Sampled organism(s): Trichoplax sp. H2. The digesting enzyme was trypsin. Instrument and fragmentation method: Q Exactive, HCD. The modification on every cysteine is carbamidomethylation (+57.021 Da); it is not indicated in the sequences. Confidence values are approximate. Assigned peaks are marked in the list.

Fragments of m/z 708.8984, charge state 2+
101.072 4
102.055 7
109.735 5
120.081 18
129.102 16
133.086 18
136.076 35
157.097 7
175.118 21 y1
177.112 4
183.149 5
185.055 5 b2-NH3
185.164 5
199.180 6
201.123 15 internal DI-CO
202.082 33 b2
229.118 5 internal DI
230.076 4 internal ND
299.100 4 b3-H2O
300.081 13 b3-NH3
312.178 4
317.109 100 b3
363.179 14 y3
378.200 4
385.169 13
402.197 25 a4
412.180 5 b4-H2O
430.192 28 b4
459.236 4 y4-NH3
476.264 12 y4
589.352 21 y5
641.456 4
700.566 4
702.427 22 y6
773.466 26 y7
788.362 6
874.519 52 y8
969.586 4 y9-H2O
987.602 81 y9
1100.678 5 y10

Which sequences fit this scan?
SNDILTAIILGMR (99%)

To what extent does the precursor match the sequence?
From the calculated m/z, 708.8976, an error of +1.1 ppm follows.